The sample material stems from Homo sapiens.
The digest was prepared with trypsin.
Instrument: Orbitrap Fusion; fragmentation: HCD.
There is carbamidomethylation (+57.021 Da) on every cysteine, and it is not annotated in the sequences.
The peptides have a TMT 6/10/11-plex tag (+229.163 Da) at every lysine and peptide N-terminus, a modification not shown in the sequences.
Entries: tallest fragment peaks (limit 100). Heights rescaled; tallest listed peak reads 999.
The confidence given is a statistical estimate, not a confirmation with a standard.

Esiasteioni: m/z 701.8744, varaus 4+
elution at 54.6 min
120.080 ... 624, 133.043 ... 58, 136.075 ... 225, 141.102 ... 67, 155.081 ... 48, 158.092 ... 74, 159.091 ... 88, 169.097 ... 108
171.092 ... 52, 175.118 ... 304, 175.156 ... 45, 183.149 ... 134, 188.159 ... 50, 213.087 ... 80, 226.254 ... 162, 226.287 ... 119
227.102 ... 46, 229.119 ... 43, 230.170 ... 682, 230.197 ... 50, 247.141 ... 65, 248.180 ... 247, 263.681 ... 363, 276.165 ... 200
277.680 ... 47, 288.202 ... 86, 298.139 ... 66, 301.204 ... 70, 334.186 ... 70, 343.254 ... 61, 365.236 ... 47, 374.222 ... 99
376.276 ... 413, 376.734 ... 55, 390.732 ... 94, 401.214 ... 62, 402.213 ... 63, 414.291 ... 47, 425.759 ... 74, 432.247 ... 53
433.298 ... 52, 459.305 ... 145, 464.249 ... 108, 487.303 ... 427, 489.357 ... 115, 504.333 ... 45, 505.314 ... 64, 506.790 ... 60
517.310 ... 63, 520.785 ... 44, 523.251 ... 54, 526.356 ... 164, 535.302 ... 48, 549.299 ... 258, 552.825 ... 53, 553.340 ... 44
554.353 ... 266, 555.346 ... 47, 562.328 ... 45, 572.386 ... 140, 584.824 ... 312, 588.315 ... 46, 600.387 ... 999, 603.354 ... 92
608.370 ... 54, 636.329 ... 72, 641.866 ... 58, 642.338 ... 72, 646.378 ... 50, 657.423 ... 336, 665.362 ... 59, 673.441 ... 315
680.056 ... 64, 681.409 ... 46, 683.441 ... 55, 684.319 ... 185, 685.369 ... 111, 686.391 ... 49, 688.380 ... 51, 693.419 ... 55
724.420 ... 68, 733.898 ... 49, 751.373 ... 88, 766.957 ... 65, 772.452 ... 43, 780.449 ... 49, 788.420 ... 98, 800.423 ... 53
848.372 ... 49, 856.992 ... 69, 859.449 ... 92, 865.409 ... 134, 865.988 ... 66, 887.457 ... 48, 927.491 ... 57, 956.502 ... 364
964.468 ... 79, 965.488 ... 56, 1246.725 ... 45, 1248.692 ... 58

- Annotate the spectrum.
  158.092 y1-17 | 175.118 y1 | 230.170 cleaved tag | 288.202 y2 | 301.204 b1 | 334.186 b5(2+) | 390.732 b6(2+) | 464.249 b7(2+) | 520.785 b8(2+) | 535.302 y9(2+) | 549.299 b9(2+) | 584.824 b10(2+) | 642.338 y5-17 | 733.898 b13(2+) | 780.449 b6 | 788.420 y6 | 859.449 y7 | 927.491 b7 | 956.502 y8

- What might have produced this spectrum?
  AATHGLM(ox)LGALQGDGPLPAELEELR
Confidence: 99%

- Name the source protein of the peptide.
  RUS family member 1 (RUSF1, Q96GQ5), residues 381 to 405.